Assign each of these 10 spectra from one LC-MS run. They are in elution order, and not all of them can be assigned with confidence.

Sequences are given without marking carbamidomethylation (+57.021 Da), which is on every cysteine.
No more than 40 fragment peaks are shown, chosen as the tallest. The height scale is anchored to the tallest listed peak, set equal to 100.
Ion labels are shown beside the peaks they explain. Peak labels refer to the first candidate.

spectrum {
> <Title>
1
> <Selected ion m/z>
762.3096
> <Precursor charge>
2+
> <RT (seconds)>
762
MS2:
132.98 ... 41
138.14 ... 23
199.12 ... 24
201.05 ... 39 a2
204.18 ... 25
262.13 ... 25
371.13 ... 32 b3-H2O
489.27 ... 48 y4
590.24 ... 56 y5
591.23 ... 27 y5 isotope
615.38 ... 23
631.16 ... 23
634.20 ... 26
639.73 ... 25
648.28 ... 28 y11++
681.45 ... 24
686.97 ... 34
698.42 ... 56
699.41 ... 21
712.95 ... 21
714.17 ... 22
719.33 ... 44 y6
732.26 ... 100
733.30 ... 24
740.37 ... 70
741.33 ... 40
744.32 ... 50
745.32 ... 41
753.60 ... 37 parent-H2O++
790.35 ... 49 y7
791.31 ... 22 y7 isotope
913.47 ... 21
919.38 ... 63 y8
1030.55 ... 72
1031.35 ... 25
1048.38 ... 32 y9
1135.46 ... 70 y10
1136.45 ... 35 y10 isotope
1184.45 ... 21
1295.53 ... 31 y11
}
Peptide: EVCSEQ[Deamidated]AETGPCR
Match confidence: 95%
Precursor error: +1.2 ppm
Protein: Amyloid-beta precursor protein (APP, P05067)
Protein's organism: Homo sapiens
Stretches of unproven order: E1-V2, G10-R13

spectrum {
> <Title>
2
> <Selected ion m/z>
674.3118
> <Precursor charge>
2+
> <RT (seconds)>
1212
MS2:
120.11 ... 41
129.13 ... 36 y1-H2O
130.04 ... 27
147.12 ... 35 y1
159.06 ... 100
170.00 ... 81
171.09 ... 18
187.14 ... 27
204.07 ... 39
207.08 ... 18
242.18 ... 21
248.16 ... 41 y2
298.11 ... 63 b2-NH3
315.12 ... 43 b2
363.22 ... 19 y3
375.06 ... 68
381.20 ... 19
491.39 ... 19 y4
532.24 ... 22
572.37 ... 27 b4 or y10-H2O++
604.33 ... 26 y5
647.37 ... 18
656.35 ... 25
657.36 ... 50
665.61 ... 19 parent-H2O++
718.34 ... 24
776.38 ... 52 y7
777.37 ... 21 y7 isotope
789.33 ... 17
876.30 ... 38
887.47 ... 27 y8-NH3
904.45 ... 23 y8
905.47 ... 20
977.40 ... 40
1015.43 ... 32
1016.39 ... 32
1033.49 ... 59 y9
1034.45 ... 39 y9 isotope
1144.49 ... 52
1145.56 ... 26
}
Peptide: WQQ[Deamidated]QGDLQDTK
Match confidence: 60%
Other possibilities: WQQQ[Deamidated]GDLQDTK (prob. 35%)
The doubt is over which residue is modified.
Protein: Secretogranin-1 (CHGB, P05060)
Protein's organism: Homo sapiens

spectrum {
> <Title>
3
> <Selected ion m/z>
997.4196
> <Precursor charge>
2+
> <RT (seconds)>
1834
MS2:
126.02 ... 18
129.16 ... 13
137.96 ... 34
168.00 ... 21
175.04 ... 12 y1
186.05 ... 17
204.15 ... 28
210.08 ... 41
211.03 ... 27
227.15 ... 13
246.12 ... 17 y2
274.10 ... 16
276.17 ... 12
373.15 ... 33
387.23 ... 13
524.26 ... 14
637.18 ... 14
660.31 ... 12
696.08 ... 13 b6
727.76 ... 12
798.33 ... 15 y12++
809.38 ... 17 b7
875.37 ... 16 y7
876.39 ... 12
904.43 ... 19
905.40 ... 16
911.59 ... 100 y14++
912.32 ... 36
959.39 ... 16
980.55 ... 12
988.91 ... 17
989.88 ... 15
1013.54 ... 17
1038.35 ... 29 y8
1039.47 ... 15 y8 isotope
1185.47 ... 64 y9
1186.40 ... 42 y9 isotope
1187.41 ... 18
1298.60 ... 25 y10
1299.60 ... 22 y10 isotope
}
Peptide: GDPECHLFYNEQQ[Deamidated]EAR
Match confidence: 40%
Other possibilities: GDPECHLFYNEQ[Deamidated]QEAR (prob. 40%); GDPECHLFYN[Deamidated]EQQEAR (prob. 15%)
The doubt is over which residue is modified.
Protein: Insulin-like growth factor-binding protein 2 (IGFBP2, P18065)
Protein's organism: Homo sapiens

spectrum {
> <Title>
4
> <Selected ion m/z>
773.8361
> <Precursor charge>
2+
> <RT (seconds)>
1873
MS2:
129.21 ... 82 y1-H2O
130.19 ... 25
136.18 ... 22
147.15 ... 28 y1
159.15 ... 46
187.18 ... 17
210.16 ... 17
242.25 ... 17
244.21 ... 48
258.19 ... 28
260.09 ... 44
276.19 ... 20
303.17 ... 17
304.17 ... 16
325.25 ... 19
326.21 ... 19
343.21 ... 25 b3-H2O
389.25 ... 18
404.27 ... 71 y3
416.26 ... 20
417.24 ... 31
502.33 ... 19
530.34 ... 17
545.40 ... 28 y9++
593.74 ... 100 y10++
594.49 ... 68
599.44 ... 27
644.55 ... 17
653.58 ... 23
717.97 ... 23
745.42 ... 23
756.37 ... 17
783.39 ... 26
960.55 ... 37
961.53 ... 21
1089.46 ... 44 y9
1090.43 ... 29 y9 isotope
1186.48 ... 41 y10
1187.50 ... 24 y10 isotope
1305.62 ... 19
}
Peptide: WSSPPQ[Deamidated]CEGLPCK
Match confidence: 70%
Other possibilities: something else (prob. 30%)

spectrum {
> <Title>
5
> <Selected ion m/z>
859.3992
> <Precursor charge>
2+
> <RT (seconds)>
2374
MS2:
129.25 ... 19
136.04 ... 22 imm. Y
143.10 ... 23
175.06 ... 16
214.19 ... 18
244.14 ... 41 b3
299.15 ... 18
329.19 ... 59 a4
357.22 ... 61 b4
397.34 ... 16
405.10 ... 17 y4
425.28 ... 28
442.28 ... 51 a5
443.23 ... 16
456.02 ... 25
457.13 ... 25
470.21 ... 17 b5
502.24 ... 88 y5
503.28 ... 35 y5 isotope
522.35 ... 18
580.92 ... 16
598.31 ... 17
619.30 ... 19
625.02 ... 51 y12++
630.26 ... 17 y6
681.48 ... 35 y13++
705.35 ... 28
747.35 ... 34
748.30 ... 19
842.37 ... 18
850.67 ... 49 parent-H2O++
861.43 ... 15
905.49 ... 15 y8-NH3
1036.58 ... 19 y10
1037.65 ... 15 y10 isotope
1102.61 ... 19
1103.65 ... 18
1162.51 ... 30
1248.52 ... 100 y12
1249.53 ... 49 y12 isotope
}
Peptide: GEGILPDGGEYKPPSDS
Match confidence: 99%
Precursor error: -0.2 ppm
Protein: Epsilon-sarcoglycan (SGCE, O43556)
Protein's organism: Homo sapiens
Cleavage: one end was not made by the enzyme
Stretches of unproven order: G1-G3, P6-D7, G8-Y11, P14-S17

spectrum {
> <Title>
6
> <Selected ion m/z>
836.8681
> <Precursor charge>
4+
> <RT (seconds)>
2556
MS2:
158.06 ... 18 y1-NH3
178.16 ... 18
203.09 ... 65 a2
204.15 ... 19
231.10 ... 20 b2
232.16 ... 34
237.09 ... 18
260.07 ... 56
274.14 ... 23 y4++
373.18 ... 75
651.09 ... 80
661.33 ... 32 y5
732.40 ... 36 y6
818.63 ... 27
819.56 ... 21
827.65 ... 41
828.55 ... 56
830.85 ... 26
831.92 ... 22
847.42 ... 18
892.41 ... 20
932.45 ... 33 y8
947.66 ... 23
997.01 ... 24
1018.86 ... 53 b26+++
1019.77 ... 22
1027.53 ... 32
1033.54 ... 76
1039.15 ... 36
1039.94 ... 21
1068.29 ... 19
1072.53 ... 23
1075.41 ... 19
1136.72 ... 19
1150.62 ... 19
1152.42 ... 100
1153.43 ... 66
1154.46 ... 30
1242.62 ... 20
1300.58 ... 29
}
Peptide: MVQEQCCHSQLEELHCATGISLANEQDR isolated at M+1
Match confidence: 20%
Other possibilities: MVQEQCCHSQ[Deamidated]LEELHCATGISLANEQDR (prob. 20%); MVQEQ[Deamidated]CCHSQLEELHCATGISLANEQDR (prob. 10%); MVQ[Deamidated]EQCCHSQLEELHCATGISLANEQDR (prob. 5%); something else (prob. 45%)

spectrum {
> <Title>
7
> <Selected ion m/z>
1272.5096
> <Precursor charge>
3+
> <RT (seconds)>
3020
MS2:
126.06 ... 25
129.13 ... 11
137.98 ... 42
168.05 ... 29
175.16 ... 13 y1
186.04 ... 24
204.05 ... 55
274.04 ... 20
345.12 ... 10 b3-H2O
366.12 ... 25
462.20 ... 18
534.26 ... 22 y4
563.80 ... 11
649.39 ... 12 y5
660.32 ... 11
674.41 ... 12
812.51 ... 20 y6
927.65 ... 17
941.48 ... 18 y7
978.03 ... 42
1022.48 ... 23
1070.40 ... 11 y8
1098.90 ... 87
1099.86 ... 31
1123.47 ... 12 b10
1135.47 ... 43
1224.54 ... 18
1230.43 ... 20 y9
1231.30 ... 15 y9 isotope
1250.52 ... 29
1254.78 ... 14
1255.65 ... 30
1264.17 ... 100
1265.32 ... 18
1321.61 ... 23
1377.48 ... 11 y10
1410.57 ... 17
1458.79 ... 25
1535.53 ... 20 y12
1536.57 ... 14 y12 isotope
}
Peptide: CTTKPSEATFSCTCEEQYVGTFCEEYDACQR isolated at M+1
Match confidence: 90%
Protein: Delta and Notch-like epidermal growth factor-related receptor (DNER, Q8NFT8)
Protein's organism: Homo sapiens
Stretches of unproven order: C1-F10, S11-V19, G20-T21, A28-Q30

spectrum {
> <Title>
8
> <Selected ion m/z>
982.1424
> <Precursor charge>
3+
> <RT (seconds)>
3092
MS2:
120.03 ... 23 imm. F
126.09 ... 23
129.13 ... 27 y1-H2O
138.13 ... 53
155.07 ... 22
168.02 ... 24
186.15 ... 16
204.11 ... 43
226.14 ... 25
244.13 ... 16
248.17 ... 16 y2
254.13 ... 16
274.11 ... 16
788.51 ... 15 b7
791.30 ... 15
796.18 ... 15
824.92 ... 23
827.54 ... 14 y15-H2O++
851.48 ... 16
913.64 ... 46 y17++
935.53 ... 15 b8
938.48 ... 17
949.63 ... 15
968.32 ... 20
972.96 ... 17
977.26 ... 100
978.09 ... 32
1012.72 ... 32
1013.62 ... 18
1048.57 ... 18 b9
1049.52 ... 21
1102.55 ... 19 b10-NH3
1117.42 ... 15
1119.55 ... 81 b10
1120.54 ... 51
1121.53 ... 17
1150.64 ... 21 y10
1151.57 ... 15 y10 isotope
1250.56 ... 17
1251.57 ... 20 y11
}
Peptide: KLSENTDFLAPGVSSFTDSNQ[Deamidated]QESITK
Match confidence: 40%
Other possibilities: KLSENTDFLAPGVSSFTDSNQQ[Deamidated]ESITK (prob. 20%); KLSENTDFLAPGVSSFTDSN[Deamidated]QQESITK (prob. 20%); something else (prob. 20%)
The doubt is over which residue is modified.
Protein: SPARC-like protein 1 (SPARCL1, Q14515)
Protein's organism: Homo sapiens

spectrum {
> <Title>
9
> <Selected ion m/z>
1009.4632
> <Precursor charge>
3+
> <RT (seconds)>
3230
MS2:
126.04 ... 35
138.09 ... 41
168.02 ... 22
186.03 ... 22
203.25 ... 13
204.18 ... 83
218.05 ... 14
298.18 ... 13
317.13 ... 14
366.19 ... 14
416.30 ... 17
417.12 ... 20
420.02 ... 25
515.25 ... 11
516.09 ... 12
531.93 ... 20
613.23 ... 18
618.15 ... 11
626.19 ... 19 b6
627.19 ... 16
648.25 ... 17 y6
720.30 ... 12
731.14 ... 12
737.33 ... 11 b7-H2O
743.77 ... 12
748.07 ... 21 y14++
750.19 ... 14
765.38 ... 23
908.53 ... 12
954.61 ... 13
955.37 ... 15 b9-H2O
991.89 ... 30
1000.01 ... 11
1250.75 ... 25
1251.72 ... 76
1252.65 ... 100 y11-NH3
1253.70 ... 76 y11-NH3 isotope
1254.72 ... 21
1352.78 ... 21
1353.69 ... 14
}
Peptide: CPLPGTEAFREICPAGHGYTYASSDIR isolated at M+1
Match confidence: 25%
Other possibilities: something else (prob. 75%)

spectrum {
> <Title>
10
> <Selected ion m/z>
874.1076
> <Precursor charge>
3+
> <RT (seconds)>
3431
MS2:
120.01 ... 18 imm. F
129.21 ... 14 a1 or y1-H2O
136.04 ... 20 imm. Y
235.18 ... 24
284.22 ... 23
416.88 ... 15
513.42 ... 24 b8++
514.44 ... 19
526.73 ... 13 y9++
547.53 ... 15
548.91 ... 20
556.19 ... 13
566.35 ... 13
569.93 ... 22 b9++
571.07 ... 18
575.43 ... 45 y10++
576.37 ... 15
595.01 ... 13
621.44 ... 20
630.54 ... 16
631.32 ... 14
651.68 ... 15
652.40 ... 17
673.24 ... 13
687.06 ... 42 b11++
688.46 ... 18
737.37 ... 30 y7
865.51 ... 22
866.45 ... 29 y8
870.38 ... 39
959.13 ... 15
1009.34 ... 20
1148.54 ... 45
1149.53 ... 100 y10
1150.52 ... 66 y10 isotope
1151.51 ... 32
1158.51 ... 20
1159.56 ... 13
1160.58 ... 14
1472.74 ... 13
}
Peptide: RKAFCSFQIYAVPWQ[Deamidated]GTMTLSK
Match confidence: 65%
Other possibilities: RKAFCSFQ[Deamidated]IYAVPWQGTMTLSK (prob. 15%); something else (prob. 20%)
The doubt is over which residue is modified.

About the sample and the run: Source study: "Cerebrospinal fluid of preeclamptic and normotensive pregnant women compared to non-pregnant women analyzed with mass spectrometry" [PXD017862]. The sample is from Homo sapiens. Sample details: material: cerebrospinal fluid; clinical group: non-pregnant. Protease: trypsin. Fragment spectra were generated by HCD and measured on Orbitrap Fusion Lumos. Fragment m/z values are accurate only to about 0.5.